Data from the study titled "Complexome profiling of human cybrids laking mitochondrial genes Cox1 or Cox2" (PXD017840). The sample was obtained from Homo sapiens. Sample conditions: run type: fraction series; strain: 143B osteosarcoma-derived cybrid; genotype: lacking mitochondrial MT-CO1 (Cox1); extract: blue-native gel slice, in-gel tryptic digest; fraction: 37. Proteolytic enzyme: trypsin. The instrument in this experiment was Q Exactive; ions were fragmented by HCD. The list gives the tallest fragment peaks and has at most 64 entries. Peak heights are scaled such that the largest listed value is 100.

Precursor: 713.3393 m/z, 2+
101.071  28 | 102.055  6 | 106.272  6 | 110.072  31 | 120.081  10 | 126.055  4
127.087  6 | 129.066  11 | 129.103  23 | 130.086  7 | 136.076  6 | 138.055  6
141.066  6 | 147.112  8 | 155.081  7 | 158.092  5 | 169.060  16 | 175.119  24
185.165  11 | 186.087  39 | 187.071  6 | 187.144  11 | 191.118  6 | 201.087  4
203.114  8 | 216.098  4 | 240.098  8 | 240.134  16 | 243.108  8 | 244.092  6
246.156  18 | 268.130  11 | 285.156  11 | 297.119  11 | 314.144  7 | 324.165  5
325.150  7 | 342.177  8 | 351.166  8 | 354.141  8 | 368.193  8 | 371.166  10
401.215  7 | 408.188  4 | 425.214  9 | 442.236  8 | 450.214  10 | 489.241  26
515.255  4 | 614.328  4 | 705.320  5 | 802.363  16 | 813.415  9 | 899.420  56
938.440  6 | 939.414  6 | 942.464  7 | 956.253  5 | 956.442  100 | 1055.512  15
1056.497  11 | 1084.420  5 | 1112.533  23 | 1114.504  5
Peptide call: GQQGVGPPTDNEAR
P(correct): 99%
PTMs: none
Theoretical neutral mass: 1424.6644 Da
Precursor mass error: -0.3 ppm
Share of listed intensity explained: 61%
Cleavages seen: 10 of 13
From protein: FYVE and coiled-coil domain-containing protein 1 (FYCO1, Q9BQS8)
Protein's organism: Homo sapiens
Measured neutral mass: 1424.664 Da
Peak identities:
  101.071 imm Q
  102.055 imm E
  127.087 internal GP-28
  155.081 internal GP
  158.092 a2
  169.060 b2-17
  175.119 y1
  186.087 b2
  201.087 internal EA
  216.098 internal NE-28
  244.092 internal NE
  246.156 y2
  285.156 internal QGV
  297.119 b3-17
  314.144 b3
  342.177 internal QGVG
  354.141 b4-17
  371.166 b4
  450.214 y8^2
  489.241 y4
  705.320 y6
  802.363 y7
  899.420 y8
  938.440 y9-18
  939.414 y9-17
  956.442 y9
  1055.512 y10
  1112.533 y11